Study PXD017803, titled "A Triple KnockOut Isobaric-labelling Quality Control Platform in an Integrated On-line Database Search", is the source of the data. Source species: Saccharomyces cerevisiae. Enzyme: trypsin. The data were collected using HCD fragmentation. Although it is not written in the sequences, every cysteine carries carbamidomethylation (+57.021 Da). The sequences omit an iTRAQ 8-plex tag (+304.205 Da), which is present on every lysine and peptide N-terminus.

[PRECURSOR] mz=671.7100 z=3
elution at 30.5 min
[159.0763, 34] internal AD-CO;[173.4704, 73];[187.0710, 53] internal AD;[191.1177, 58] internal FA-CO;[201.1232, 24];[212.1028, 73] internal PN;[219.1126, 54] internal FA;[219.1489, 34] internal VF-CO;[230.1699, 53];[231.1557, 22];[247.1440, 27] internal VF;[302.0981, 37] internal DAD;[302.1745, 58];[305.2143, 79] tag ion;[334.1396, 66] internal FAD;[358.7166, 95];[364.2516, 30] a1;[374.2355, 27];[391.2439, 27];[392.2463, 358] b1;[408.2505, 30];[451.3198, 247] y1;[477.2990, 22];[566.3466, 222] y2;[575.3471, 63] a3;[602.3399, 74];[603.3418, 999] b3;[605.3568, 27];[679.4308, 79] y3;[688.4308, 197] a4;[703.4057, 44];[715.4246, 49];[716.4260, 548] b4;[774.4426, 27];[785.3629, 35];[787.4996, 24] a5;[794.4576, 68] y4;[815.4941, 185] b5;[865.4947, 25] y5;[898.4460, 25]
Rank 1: SPNIVFADADLDK
Match probability: 0.99
Calculated mass: 2012.1040 Da | Matched intensity: 83% | Cleavages seen: 9 of 12 | Taxon: Saccharomyces cerevisiae | Residues the ladder does not order: P2-N3, F6-D8